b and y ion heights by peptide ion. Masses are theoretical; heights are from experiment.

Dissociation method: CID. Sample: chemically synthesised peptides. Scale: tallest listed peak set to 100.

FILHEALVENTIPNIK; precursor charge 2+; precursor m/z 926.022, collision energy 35
471.293|100 y4
1380.752|55 b12
1211.699|36 y11
1027.578|33 y9
739.406|30 y13(2+)
824.466|30 b7
1140.662|24 y10
1340.742|22 y12
711.382|19 b6
640.345|18 b5
799.467|15 y7
1052.578|15 b9
1267.668|12 b11
795.946|11 y14(2+)
796.428|10 b14(2+)
852.970|10 b15(2+)
584.377|8 y5
1166.620|8 b10
685.424|7 y6
1477.805|7 y13
511.303|6 b4
374.244|3 b3
1591.848|3 b14
1704.932|3 b15
462.271|2 b8(2+)
670.875|2 y12(2+)
1590.885|2 y14
570.835|1 y10(2+)
634.338|1 b11(2+)
928.510|1 y8
1703.969|1 y15

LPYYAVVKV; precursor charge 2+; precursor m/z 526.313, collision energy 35
469.771|100 y8(2+)
806.445|28 b7
841.482|22 y7
515.355|13 y5
678.419|10 y6
421.245|9 y7(2+)
467.773|9 b8(2+)
707.376|9 b6
938.535|9 y8
211.144|8 b2
246.181|8 y2
345.250|4 y3
374.207|4 b3
444.318|4 y4
934.540|4 b8
608.308|3 b5
537.271|2 b4
339.713|1 y6(2+)

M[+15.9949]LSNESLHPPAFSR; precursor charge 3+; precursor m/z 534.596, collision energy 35
671.331|100 y12(2+)
513.240|68 b9(2+)
506.272|20 y9(2+)
627.815|17 y11(2+)
337.685|15 y6(2+)
674.362|15 y6
261.127|9 b2
406.214|8 y7(2+)
727.873|6 y13(2+)
464.713|5 b8(2+)
462.202|4 b4
570.793|4 y10(2+)
561.766|3 b10(2+)
577.309|3 y5
928.419|3 b8
262.151|2 y2
289.158|2 y5(2+)
348.159|2 b3
480.257|2 y4
591.244|2 b5
175.119|1 y1
714.335|1 b13(2+)
811.421|1 y7

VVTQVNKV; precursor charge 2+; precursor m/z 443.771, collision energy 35
688.399|100 y6
385.232|54 b7(2+)
199.144|35 b2
769.457|29 b7
344.703|22 y6(2+)
527.319|14 b5
360.224|12 y3
641.362|11 b6
394.237|9 y7(2+)
459.293|9 y4
428.250|8 b4
587.351|8 y5
246.181|7 y2
300.192|6 b3
230.150|3 y4(2+)
787.467|3 y7